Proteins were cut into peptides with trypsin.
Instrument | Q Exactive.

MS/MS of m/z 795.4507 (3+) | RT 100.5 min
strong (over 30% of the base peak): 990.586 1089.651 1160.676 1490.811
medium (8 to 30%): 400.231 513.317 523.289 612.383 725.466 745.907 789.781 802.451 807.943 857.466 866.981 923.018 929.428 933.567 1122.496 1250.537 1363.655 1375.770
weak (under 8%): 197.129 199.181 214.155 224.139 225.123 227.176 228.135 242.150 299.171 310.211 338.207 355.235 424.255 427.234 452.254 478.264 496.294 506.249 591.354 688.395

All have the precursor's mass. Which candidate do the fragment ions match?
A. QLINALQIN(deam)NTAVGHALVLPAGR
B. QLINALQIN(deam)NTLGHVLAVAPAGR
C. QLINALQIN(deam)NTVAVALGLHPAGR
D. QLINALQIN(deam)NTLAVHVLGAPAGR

The answer is QLINALQIN(deam)NTAVGHALVLPAGR, option A. In terms of matched b and y ions, the counts are 16 for A, 11 for B, 11 for C and 10 for D.

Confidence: 95%
Marked peaks:
m/z 199.181: LI-CO internal
m/z 214.155: a2
m/z 224.139: b2-H2O
m/z 225.123: b2-NH3
m/z 227.176: LI internal
m/z 228.135: IN internal
m/z 242.150: b2
m/z 299.171: INA internal
m/z 310.211: VLP internal
m/z 338.207: b3-NH3
m/z 355.235: b3
m/z 400.231: y4
m/z 452.254: b4-NH3
m/z 496.294: y5-NH3
m/z 513.317: y5
m/z 523.289: b5-NH3
m/z 612.383: y6
m/z 688.395: y14^2
m/z 725.466: y7
m/z 745.907: y15^2
m/z 789.781: precursor-NH3^3
m/z 802.451: y16^2
m/z 857.466: y17-H2O^2
m/z 923.018: y18^2
m/z 933.567: y9
m/z 990.586: y10
m/z 1089.651: y11
m/z 1160.676: y12
m/z 1375.770: y14
m/z 1490.811: y15